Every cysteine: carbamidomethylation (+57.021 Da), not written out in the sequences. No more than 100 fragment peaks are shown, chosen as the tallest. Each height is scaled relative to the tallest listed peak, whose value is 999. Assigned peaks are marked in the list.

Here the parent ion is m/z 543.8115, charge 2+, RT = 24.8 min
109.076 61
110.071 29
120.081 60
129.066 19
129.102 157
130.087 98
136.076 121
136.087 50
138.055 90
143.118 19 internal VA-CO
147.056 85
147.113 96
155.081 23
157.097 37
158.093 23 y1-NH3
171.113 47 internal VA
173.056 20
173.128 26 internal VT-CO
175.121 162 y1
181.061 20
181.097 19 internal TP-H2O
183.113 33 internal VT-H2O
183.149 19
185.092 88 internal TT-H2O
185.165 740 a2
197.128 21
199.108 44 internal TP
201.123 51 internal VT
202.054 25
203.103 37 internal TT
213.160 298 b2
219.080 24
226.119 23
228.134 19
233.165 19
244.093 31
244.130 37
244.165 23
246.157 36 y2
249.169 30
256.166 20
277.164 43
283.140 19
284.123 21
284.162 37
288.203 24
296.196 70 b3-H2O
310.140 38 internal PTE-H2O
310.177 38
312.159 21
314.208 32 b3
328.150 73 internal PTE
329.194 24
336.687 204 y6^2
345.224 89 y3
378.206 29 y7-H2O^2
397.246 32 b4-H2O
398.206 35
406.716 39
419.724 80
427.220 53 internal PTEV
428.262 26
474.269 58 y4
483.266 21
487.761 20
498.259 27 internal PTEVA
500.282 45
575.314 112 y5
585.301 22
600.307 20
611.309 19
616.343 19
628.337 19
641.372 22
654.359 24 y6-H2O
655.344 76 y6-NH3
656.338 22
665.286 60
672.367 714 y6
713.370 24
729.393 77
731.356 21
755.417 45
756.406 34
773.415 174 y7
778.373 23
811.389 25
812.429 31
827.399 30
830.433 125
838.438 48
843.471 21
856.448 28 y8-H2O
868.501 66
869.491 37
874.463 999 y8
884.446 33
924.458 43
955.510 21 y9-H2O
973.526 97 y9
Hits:
  IVTTPTEVAR, probability 0.99
Modifications: none | Error: +0.3 ppm | Cleavages seen: 9 of 9 | Observed mass: 1085.608 Da

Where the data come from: Fragmentation: HCD. The peptides are synthetic standards.